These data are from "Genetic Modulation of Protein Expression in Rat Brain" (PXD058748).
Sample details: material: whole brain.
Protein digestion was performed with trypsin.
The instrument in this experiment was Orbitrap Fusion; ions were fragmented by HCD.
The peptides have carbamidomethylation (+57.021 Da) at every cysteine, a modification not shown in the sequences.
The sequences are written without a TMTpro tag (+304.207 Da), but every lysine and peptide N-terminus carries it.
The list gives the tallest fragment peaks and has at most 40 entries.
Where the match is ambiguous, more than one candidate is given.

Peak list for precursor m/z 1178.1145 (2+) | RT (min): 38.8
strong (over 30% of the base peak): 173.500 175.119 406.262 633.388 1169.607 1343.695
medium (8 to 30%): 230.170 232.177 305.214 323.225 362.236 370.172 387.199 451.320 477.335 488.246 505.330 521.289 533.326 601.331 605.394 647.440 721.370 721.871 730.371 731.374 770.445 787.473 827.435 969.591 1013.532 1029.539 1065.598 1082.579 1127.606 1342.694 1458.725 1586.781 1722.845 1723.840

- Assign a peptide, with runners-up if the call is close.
  TVQHQDSQVNALEITPDR
Chance of being right: 99%

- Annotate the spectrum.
  * 175.119 = y1
* 406.262 = b1
* 633.388 = b3
* 1343.695 = y12 iso1
* 1169.607 = precursor-NH3++
* 1342.694 = y12
* 505.330 = b2
* 387.199 = y3
* 305.214 = cleaved tag
* 488.246 = y4
* 601.331 = y5
* 770.445 = b4
* 721.871 = b10++ iso1
* 1013.532 = b6
* 1723.840 = y15 iso1
* 721.370 = b10++
* 477.335 = a2
* 605.394 = a3
* 730.371 = y6
* 1722.845 = y15
* 370.172 = y3-NH3
* 1127.606 = y10